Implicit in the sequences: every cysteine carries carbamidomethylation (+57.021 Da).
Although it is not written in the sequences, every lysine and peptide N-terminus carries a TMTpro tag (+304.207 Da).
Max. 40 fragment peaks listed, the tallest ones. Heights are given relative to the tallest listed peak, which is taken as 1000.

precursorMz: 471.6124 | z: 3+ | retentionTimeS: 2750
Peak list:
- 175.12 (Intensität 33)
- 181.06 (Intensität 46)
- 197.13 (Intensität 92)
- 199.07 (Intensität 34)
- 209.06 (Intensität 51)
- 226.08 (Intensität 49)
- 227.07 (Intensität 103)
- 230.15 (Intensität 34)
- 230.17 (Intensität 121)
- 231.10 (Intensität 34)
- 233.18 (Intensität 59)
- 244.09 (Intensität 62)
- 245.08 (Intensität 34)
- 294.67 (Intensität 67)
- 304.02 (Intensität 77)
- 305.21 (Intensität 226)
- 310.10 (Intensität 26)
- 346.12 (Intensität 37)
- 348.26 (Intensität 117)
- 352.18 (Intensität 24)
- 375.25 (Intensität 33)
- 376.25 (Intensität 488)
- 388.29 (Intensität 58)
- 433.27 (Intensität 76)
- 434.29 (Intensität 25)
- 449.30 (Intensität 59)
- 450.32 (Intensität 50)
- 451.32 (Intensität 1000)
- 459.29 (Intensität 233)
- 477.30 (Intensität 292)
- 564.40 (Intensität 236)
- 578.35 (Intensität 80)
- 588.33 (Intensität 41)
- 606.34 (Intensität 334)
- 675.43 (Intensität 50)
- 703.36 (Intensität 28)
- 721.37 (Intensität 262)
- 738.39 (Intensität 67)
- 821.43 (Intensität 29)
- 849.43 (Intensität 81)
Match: ATEDQLK 0.99
PTMs: only the fixed ones; Calculated mass: 1411.8168 Da; Explained intensity: 79%; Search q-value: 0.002; Observed mass: 1411.815 Da
Peak labels:
* 227.07 = int(ED-H2O)
* 231.10 = int(TE)
* 244.09 = int(DQ)
* 245.08 = int(ED)
* 305.21 = whole tag
* 346.12 = int(TED)
* 348.26 = a(1)
* 376.25 = b(1)
* 434.29 = y(1)-NH3
* 449.30 = a(2)
* 451.32 = y(1)
* 459.29 = b(2)-H2O
* 477.30 = b(2)
* 564.40 = y(2)
* 578.35 = a(3)
* 588.33 = b(3)-H2O
* 606.34 = b(3)
* 675.43 = y(3)-NH3
* 703.36 = b(4)-H2O
* 721.37 = b(4)
* 821.43 = a(5)
* 849.43 = b(5)

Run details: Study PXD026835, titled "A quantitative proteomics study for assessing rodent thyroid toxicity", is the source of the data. Material from Rattus norvegicus was analysed. Cleaved with trypsin. The instrument in this experiment was Q Exactive HF; ions were fragmented by HCD.